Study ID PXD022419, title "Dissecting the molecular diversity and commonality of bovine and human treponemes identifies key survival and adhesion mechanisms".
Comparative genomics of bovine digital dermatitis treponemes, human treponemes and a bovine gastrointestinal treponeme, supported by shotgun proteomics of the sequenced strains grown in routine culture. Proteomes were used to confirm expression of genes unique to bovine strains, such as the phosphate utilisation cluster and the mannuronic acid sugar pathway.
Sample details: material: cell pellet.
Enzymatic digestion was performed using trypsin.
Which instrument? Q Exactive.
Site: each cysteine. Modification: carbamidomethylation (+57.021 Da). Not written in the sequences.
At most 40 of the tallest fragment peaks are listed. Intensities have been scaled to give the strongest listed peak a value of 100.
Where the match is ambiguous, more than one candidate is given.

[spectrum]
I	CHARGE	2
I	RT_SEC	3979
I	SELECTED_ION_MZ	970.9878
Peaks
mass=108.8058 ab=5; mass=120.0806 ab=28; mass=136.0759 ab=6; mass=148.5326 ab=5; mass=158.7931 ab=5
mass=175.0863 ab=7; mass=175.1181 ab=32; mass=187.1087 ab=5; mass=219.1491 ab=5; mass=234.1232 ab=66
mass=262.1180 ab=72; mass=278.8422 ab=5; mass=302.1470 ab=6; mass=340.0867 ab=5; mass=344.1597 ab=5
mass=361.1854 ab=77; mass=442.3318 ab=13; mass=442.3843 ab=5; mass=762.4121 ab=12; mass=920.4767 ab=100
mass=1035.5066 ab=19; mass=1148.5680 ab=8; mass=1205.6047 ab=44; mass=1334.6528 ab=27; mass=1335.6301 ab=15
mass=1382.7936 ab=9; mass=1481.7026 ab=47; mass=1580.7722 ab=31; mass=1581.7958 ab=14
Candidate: NFVVFEGLDGTGTTSQIR [0.99]
Precursor mass error: -1.5 ppm
Share of listed intensity explained: 84%
Bonds covered: 10 of 17
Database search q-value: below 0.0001
From protein: Thymidylate kinase (tmk, A0AA87TEV5)
Residues: 5-22
Observed mass: 1939.961 Da
Stretches of unproven order: N1-F2, G10-T11, G12-I17
Interpreted peaks:
920.48 → y9
361.19 → b3
262.12 → b2
234.12 → a2
1481.70 → y14
1205.60 → y12
175.12 → y1
1580.77 → y15
120.08 → F immonium
1334.65 → y13
1035.51 → y10
762.41 → y7
1148.57 → y11
344.16 → b3-NH3